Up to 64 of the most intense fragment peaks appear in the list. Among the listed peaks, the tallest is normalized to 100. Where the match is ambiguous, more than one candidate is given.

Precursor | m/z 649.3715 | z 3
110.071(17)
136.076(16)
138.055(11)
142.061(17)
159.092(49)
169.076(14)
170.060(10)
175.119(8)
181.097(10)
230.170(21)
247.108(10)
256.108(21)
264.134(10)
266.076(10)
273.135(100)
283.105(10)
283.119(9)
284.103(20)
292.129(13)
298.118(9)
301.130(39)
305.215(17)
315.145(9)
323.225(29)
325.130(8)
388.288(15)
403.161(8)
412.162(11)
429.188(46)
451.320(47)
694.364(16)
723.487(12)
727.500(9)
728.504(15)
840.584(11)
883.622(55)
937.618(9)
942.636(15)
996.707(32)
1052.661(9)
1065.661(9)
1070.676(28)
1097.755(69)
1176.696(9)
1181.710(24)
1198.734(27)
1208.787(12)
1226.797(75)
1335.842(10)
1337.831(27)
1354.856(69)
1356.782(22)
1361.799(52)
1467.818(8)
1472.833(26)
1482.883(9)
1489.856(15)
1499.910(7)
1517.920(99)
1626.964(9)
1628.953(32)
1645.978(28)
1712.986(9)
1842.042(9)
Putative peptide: NWQYQETIK(tmtpro)K(tmtpro)
Confidence: firm
Could also be: none
Modified residues: a TMTpro tag on K9 and a TMTpro tag on K10 | Calculated mass: 1945.0918 Da | Explained intensity: 60% | Cleavages seen: 8 of 9 | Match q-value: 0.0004 | Protein match: 26S proteasome non-ATPase regulatory subunit 6 (Psmd6, Q6PCT9) | Protein's organism: Rattus norvegicus | Observed mass: 1945.093 Da
Peaks accounted for: {"immonium Y": 136.076, "immonium W": 159.092, "QY-CO internal": 264.134, "a2": 273.135, "b2-H2O": 283.119, "b2-NH3": 284.103, "QY internal": 292.129, "b2": 301.130, "cleaved tag": 305.215, "WQ internal": 315.145, "b3-NH3": 412.162, "b3": 429.188, "y1": 451.320, "y2": 883.622, "y3": 996.707, "y4": 1097.755, "y5-H2O": 1208.787, "y5": 1226.797, "y6-NH3": 1337.831, "y6": 1354.856, "y7-H2O": 1499.910, "y7": 1517.920, "y8-NH3": 1628.953, "y8": 1645.978}

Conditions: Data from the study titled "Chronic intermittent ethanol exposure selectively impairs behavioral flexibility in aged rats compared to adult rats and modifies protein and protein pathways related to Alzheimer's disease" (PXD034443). Sample origin: Rattus norvegicus. Sample details: material: hippocampus; time: young adult (8 weeks old at start); tmt mix: ethanol gavage and water gavage rats; fraction: 3. Digestion of the proteins employed trypsin. Note that the instrument was Q Exactive HF.